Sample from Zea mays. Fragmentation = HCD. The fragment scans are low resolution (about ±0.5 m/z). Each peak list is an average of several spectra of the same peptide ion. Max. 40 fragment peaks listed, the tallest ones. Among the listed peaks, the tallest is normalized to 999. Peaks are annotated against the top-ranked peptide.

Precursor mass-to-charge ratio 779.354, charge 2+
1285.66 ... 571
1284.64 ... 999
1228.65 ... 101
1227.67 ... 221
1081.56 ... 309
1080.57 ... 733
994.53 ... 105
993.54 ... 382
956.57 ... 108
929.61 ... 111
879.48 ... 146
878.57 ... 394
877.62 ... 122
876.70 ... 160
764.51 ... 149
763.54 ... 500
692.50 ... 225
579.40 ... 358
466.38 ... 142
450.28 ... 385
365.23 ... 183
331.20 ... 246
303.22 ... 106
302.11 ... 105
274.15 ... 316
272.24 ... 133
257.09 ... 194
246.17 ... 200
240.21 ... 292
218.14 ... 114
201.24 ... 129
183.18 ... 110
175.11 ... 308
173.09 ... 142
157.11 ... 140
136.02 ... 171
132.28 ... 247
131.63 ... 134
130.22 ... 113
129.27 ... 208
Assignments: 175.11 is y1, 450.28 is y3, 579.40 is y4, 692.50 is y5, 763.54 is y6, 878.57 is y7, 993.54 is y8, 1080.57 is y9, 1227.67 is y10, 1284.64 is y11, 274.15 is b2, 331.20 is b3, 157.11 is y1-H2O, 246.17 is a2, 303.22 is y2 or a3, 764.51 is y6 iso1, 879.48 is y7 iso1, 994.53 is y8 iso1, 1081.56 is y9 iso1, 1228.65 is y10 iso1, 1285.66 is y11 iso1
Proposed peptides:
#1 LC(+57.02)GFSDDALEFQR (99%)
PTMs: carbamidomethylation on C2
Calculated monoisotopic mass: 1556.6929 Da
Cleavages seen: 10 of 12